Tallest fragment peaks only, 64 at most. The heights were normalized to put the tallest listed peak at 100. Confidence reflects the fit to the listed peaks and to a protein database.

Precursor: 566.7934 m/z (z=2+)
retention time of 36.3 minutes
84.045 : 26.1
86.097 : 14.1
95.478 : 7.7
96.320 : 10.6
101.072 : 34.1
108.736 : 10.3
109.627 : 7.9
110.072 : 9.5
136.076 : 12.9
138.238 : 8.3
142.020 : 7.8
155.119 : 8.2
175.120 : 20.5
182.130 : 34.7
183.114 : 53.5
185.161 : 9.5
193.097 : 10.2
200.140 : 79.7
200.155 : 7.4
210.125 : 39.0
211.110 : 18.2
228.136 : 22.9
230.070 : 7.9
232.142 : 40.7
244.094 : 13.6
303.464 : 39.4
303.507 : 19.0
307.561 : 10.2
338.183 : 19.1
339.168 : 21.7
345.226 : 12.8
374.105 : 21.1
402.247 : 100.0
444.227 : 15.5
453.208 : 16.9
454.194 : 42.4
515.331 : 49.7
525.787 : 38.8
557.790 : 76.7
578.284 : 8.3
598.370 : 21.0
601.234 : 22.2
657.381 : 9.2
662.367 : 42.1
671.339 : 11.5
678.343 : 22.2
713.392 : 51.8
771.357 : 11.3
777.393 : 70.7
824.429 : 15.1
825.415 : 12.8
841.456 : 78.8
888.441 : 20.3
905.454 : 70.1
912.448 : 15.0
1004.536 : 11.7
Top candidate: QVQDM(ox)LGIGR
Confidence in the match: 99%
Modified residues: oxidation on M5
Formula: C46H81N15O16S
Bond coverage: 9 of 9
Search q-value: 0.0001
Source protein: Protein transport protein SEC23 (Sec23, A0A0B4K5Z8)
Precursor neutral mass: 1131.572 Da
Interpreted peaks: 175.120 [y1] | 232.142 [y2] | 345.226 [y3] | 402.247 [y4] | 515.331 [y5] | 662.367 [y6] | 777.393 [y7] | 905.454 [y8] | 1004.536 [y9] | 228.136 [b2] | 598.370 [y6-CH4SO] | 713.392 [y7-CH4SO] | 841.456 [y8-CH4SO] | 444.227 [y8-H2O^2] | 210.125 [b2-H2O] | 211.110 [b2-NH3] | 338.183 [b3-H2O] | 339.168 [b3-NH3] | 453.208 [b4-H2O] | 454.194 [b4-NH3] | 601.234 [b5-NH3] | 101.072 [a1] | 200.140 [a2] | 557.790 [prec-H2O^2] | 244.094 [QD internal] | 84.045 [imm(Q-NH3)] | 86.097 [imm(L/I)]

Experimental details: The sample analysed here came from Drosophila melanogaster. The study examines how synthetic foldamers that mimic double-stranded DNA affect the chromatin-bound proteome, with a focus on interference with the origin recognition complex. Drosophila cells were grown with 10 µM foldamer or without foldamer for 48 h, then separated into subcellular fractions for proteomic comparison. The sample: material: cultured cells; medium: Schneider's Drosophila medium; time: 48 h. Protease: trypsin. Instrument: Q Exactive HF; fragmentation: HCD.